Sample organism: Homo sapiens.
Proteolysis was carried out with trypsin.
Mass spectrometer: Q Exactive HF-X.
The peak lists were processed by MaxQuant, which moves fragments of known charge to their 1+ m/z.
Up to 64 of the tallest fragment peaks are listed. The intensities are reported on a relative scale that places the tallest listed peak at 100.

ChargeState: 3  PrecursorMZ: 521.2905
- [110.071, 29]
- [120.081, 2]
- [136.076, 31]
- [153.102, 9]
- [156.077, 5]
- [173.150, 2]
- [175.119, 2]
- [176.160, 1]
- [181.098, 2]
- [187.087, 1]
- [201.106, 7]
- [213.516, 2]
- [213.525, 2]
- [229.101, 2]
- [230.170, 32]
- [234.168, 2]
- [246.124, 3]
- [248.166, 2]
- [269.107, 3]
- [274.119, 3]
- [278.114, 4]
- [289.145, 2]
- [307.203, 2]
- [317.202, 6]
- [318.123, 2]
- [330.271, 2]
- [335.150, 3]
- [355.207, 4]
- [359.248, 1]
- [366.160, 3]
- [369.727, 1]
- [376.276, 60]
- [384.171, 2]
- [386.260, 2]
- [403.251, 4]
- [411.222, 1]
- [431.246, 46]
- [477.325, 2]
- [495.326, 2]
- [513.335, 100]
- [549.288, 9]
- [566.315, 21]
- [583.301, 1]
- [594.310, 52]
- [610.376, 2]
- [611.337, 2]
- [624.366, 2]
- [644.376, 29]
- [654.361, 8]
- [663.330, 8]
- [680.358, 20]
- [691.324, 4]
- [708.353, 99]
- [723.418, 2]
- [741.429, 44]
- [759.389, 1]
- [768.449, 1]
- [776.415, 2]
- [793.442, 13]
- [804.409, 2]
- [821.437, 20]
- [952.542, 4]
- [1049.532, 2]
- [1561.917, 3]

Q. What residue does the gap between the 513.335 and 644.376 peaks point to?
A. A residue mass of 131.040, that of methionine (M), matches the observed gap of 131.041.

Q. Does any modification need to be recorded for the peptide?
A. Yes, specifically a TMT 6/10/11-plex tag on the N-terminus and a TMT 6/10/11-plex tag on K9.

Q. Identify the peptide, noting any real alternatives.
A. (tmt)-SNYNLPMHK(tmt) [near certain, 99%]

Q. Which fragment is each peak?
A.
- 110.071: imm(H)
- 136.076: imm(Y)
- 201.106: PM-CO internal
- 229.101: PM internal
- 230.170: intact tag
- 269.107: MH internal
- 278.114: NY internal
- 317.202: b1
- 359.248: y1-NH3
- 366.160: PMH internal
- 376.276: y1
- 403.251: a2
- 431.246: b2
- 495.326: y2-H2O
- 513.335: y2
- 566.315: y7 2+
- 594.310: b3
- 644.376: y3
- 680.358: a4
- 691.324: b4-NH3
- 708.353: b4
- 723.418: y4-H2O
- 741.429: y4
- 793.442: a5
- 804.409: b5-NH3
- 821.437: b5
- 1049.532: b7

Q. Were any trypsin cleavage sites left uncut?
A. Zero missed sites.

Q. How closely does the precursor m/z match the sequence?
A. Calculation gives m/z 521.2902, hence an error of +0.5 ppm.

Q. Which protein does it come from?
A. Large ribosomal subunit protein uL4 (RPL4, P36578), residues 275 to 283.

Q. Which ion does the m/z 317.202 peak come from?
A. Peak m/z 317.202 -> b1: the first residue (S), charge 1+.